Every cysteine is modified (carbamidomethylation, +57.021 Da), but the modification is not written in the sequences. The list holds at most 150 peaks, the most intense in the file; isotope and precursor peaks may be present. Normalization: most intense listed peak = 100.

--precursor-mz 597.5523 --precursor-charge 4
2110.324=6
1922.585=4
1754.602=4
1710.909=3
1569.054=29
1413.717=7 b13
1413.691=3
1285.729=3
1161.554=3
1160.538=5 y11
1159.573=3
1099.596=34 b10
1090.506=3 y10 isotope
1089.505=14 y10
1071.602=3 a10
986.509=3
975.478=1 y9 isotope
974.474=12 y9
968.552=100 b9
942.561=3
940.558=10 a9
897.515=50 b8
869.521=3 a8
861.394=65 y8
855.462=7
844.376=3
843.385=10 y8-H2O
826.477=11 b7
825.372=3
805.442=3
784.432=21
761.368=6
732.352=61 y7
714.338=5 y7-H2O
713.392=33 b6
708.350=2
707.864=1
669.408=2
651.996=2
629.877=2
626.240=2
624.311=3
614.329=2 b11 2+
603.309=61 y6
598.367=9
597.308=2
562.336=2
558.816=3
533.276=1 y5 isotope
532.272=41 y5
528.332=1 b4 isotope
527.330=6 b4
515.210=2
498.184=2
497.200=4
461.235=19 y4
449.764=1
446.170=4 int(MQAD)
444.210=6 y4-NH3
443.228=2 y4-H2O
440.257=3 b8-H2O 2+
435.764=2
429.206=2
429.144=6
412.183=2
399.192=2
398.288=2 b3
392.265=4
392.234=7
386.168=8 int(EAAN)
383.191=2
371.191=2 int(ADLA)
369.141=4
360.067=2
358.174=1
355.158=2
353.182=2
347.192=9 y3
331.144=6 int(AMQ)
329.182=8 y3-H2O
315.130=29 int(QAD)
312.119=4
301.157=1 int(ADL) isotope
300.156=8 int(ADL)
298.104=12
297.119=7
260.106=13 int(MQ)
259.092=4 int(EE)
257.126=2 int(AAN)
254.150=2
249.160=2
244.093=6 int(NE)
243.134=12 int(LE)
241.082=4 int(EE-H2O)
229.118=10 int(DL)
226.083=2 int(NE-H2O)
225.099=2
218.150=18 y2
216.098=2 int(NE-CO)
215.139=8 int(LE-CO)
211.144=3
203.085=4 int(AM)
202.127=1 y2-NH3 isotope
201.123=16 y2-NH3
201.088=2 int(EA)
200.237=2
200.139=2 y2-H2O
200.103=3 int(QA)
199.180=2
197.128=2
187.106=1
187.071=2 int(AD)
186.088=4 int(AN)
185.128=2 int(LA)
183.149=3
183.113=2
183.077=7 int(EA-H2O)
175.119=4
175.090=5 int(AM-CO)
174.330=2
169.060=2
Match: RKLEADLAAMQADLEEAANEAK
How sure: near certain
Elemental formula: C99H167N29O37S
Theoretical neutral mass: 2386.1798 Da
Error: +0.1 ppm
Bond coverage: 17 of 21
Precursor neutral mass: 2386.180 Da
Stretches of unproven order: R1-L3, A5-D6, A21-K22

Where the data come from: The sample is from Schistosoma mansoni. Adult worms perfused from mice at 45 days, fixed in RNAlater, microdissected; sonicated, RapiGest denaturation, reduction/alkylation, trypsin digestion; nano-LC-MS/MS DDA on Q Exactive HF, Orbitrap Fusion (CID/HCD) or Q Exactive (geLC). Experimental condition: material: esophageal fragment; time: adult, 45 days after mouse infection. Cleavage enzyme: trypsin.